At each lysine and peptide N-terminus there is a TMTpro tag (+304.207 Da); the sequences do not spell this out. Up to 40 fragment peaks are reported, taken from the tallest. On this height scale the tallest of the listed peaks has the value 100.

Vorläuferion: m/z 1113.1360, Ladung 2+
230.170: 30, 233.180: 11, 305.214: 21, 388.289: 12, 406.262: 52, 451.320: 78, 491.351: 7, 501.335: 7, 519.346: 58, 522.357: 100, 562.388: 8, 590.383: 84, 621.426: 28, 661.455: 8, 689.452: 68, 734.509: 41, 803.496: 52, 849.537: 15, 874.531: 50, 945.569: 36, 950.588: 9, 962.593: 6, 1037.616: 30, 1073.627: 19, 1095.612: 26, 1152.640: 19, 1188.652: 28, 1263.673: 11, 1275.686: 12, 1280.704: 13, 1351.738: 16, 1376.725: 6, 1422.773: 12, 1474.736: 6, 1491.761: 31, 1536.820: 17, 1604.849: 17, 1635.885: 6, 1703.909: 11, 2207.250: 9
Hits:
  TLAVNAAQDSTDLVAK, probability 99%
Modifications: only the fixed ones; Elemental formula: C84[13C]14H167N21[15N]4O32; Precursor error: +0.6 ppm; Explained intensity: 91%; Backbone bonds with an ion: 15 of 15; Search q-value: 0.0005; Source protein: T-complex protein 1 subunit alpha (Tcp1, P11983); Location: 451-466; Taxon: Mus musculus; Observed mass: 2224.257 Da; Termini: one end was not made by the enzyme; Order not fixed by the main ion series: none
Explained peaks:
whole tag: 305.214
b1: 406.262
y1: 451.320
a2: 491.351
b2-H2O: 501.335
b2: 519.346
y2: 522.357
a3: 562.388
b3: 590.383
y3: 621.426
a4: 661.455
b4: 689.452
y4: 734.509
b5: 803.496
y5: 849.537
b6: 874.531
b7: 945.569
y6: 950.588
y7: 1037.616
b8: 1073.627
y8: 1152.640
b9: 1188.652
y9-NH3: 1263.673
b10: 1275.686
y9: 1280.704
y10: 1351.738
b11: 1376.725
y11: 1422.773
b12-NH3: 1474.736
b12: 1491.761
y12: 1536.820
b13: 1604.849
y13: 1635.885
b14: 1703.909

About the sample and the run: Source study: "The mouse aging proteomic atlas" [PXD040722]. This sample is of Mus musculus origin. The sample: strain: C57BL/6J; genotype: wild type; mixed in run: ages 6, 15, 24 and 30 months. Protease for the digest: trypsin. Instrument | Orbitrap Fusion Lumos.